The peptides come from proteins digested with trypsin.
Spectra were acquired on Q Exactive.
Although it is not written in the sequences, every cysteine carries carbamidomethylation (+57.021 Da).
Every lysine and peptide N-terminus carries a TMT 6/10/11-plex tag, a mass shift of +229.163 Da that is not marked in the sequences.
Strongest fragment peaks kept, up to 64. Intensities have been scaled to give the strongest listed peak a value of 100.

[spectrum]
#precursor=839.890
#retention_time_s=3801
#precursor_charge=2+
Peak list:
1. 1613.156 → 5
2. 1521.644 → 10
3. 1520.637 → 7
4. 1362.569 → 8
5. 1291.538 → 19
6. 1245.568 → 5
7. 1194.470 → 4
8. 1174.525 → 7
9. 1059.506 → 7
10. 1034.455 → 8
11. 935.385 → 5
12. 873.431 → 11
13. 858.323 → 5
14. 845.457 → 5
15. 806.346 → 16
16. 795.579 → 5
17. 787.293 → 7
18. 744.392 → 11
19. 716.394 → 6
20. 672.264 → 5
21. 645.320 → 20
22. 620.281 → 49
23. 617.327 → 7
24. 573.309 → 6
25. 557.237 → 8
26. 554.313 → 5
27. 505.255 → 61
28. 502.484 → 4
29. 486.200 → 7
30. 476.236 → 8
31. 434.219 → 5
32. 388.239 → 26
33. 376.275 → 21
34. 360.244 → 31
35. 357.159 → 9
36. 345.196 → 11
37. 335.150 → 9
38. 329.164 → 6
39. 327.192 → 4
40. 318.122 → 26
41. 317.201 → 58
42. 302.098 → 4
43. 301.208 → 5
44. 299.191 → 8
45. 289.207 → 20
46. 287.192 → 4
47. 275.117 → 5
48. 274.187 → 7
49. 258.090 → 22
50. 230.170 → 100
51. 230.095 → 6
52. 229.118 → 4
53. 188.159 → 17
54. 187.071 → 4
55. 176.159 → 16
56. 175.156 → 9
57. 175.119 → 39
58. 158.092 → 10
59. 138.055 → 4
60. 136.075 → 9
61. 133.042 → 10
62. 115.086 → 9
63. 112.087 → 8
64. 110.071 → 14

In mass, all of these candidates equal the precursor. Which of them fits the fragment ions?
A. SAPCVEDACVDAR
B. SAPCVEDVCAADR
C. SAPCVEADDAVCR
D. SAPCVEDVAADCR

(C)
b and y ions that find a matching peak: 14 for A, 12 for B, 18 for C and 13 for D.

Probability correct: 99%
Labelled peaks: y1 = 175.119, y2 = 335.150, y3 = 434.219, y4 = 505.255, y5 = 620.281, y7 = 806.346, y8 = 935.385, y9 = 1034.455, y11 = 1291.538, y12 = 1362.569, b1 = 317.201, b2 = 388.239, b4 = 645.320, b5 = 744.392, b6 = 873.431, b8 = 1059.506, b9 = 1174.525, b10 = 1245.568, y1-NH3 = 158.092, y2-NH3 = 318.122, a1 = 289.207, a2 = 360.244, a4 = 617.327, a5 = 716.394, int. AD = 187.071, int. VE = 229.118, int. PC-CO = 230.095, int. PC = 258.090, int. ADD = 302.098, int. PCV = 357.159, int. PCVE = 486.200, int. PCVEA = 557.237, int. PCVEAD = 672.264, imm(R-NH3) = 112.087, imm(C(cam)) = 133.042, whole tag = 230.170